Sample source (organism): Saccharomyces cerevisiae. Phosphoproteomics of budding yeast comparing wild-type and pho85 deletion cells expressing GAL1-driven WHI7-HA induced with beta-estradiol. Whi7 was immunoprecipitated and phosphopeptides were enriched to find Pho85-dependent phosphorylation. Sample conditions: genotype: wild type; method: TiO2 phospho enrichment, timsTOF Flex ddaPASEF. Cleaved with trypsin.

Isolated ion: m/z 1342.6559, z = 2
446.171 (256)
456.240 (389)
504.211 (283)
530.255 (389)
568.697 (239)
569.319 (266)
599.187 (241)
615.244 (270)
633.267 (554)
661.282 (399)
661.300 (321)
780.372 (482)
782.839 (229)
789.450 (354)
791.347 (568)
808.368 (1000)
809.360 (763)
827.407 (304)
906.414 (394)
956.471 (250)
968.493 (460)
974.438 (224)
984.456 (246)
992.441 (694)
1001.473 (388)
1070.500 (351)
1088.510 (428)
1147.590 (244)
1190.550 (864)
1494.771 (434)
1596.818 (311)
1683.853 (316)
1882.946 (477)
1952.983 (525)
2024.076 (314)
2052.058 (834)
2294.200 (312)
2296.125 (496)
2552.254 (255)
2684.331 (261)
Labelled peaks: y5 (633.267), y9 (1001.473), y10 (1088.510), y14 (1494.771), b5 (530.255), b6 (661.300), b7 (808.368), b9 (992.441), b11 (1190.550), b15 (1596.818), b16 (1683.853), b19 (1952.983), b20 (2052.058), b22 (2294.200), b22^2 (1147.590), b24 (2552.254), y9-NH3 (984.456), y10-H2O (1070.500), b7-NH3 (791.347), b9-H2O (974.438), b19-NH3^2 (968.493), a7 (780.372), NAEM internal (446.171)
Candidate: SKNAEMFPSPTPPLVSPTAVIEEEN
Estimated probability: 0.90
Mods: none
Monoisotopic mass: 2683.3051 Da
Share of listed intensity explained: 64%
Bonds covered: 11 of 24
Protein match: Protein SRL3 (SRL3, P36167)
Residues: 90-114
Taxon: Saccharomyces cerevisiae
Neutral mass: 2683.297 Da